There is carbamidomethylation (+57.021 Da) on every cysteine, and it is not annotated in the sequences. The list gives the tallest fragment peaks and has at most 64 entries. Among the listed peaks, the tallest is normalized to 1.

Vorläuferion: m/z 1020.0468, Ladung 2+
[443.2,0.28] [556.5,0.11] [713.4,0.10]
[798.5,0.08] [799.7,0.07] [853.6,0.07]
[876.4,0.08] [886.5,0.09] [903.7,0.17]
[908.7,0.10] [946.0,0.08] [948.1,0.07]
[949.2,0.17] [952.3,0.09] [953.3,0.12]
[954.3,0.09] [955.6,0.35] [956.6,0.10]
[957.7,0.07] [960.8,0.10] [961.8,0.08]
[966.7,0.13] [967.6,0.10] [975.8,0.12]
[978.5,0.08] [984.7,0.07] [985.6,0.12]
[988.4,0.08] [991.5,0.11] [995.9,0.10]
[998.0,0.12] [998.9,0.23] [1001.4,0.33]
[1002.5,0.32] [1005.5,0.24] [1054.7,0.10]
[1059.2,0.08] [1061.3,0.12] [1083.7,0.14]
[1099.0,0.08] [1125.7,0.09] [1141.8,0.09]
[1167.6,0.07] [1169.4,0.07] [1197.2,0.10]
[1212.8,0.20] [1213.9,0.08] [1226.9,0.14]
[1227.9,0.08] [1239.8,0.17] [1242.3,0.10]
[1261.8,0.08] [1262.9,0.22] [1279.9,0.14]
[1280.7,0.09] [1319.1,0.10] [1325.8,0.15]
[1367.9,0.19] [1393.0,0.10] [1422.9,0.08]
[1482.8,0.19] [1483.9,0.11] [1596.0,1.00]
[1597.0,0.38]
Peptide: AEELAEAISAN(+0.98)GPIAVRQAK - 0.30; alternatively AEELAEAISANGPIAVRQ(+0.98)AK - 0.05
The doubt is over which residue is modified.
Observed mass: 2038.079 Da
Labelled peaks for the first candidate: 1054.7 is y10; 1125.7 is y11 +A; 1212.8 is y12 +S; 1325.8 is y13 +I; 1597.0 is y16 +AEA; 984.7 is y19++ +EEL; 443.2 is b4; 985.6 is b10; 1367.9 is b14; 975.8 is y19-H2O++; 886.5 is a9; 1213.9 is y12 isotope

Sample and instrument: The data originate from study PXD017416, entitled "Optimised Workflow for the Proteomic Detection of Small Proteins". The biological source of the sample is Bacillus subtilis subsp. subtilis str. 168. Conditions of this sample: strain: 168 trp+; material: cells (intracellular proteins); extract: Lys-C digest; method: LTQ Orbitrap Elite, CID. Fragmentation mode: CID. MS2 resolution: low (0.5 m/z tolerance).